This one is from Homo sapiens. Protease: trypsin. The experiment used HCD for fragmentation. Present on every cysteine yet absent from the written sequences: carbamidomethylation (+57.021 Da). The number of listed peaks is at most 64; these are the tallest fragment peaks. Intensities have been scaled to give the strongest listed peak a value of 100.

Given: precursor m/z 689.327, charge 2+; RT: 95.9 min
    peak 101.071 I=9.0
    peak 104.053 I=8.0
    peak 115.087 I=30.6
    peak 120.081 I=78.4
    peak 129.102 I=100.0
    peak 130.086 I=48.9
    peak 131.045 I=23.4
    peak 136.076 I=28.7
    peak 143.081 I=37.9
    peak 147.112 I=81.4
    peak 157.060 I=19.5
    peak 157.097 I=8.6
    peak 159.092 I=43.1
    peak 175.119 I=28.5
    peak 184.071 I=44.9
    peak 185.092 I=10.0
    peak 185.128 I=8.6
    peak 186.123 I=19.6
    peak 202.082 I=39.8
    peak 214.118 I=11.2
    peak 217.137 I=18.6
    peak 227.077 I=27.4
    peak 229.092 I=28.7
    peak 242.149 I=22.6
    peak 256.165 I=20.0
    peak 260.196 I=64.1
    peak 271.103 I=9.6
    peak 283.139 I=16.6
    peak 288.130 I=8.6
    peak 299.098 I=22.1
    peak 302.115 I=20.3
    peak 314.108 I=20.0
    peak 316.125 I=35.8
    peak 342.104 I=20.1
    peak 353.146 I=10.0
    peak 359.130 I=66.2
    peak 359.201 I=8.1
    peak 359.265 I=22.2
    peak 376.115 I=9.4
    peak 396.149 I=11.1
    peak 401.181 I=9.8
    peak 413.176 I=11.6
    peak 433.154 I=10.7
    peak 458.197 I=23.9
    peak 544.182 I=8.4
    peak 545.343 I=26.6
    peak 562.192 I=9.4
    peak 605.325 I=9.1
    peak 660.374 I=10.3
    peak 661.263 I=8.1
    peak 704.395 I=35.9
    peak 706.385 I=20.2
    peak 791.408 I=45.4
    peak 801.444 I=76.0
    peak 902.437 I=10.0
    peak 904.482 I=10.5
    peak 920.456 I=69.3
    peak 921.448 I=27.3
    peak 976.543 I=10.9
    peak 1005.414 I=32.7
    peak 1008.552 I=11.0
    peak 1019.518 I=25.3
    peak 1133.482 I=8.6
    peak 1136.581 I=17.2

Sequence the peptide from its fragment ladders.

At charge 2+, a precursor m/z of 689.327 gives a neutral mass of 1376.639 Da.

Starting from water plus a proton (19.018), the y series reads from the C-terminus:
y1 147.112: +128.094 = K
y2 260.196: +113.084 = L/I
y3 359.265: +99.069 = V
y4 545.343: +186.078 = W
y5 660.374: +115.031 = D
y6 791.408: +131.034 = M
y7 920.456: +129.048 = E
y8 1019.518: +99.062 = V
From the last y ion to the whole peptide (MH+): 358.13 = an unassigned stretch

The b series is read from the N-terminus and starts from a proton (1.007):
b1 131.045: +130.038 = S with the terminal +43.01
b3 359.130: +228.085 = tentatively M + P, or N + N, order unknown
b4 458.197: +99.067 = V

So far the sequence reads (+43.01)-S<gap 228.085>VEMDWVLK, with masses in place of the unread parts. Mass does not tell L from I, so L stands for either.

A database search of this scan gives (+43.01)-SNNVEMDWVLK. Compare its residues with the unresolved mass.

NN accounts for the 228.085 gap (calc. 228.086).
Peptide mass: 1376.639 Da (calculated).

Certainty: confident
What each peak is: 104.053 [M immonium]; 129.102 [y1-H2O]; 130.086 [y1-NH3]; 131.045 [b1]; 147.112 [y1]; 159.092 [W immonium]; 227.077 [b2-H2O]; 260.196 [y2]; 342.104 [b3-NH3]; 359.130 [b3]; 359.265 [y3]; 376.115 [int. EMD]; 401.181 [int. DWV]; 433.154 [int. MDW]; 458.197 [b4]; 545.343 [y4]; 562.192 [int. EMDW]; 660.374 [y5]; 791.408 [y6]; 902.437 [y7-H2O]; 920.456 [y7]; 1019.518 [y8]